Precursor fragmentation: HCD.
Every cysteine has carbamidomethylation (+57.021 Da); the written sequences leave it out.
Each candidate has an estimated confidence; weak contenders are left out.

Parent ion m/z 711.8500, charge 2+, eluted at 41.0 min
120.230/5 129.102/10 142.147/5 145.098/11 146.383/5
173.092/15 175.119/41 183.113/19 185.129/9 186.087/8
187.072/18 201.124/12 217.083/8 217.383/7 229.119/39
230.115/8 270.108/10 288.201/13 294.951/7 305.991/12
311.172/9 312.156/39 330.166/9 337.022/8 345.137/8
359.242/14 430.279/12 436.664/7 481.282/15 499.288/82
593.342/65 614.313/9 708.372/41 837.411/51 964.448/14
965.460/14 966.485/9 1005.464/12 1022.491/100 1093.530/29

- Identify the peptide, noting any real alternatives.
    LDTAGQEDYAAIR: 99%

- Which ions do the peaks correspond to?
  1022.49  y9
593.34  y5
837.41  y7
708.37  y6
175.12  y1
229.12  b2
312.16  b3-H2O
1093.53  y10
173.09  int(TA)
965.46  y8
359.24  y3
288.20  y2
430.28  y4
1005.46  y9-NH3
201.12  a2
145.10  int(TA-CO)
330.17  b3
185.13  int(AI)
186.09  int(GQ)
230.12  int(TAG)
217.08  int(DT)

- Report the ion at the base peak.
  That's y9 at m/z 1022.491, in other words the last 9 residues (GQEDYAAIR), charge 1+.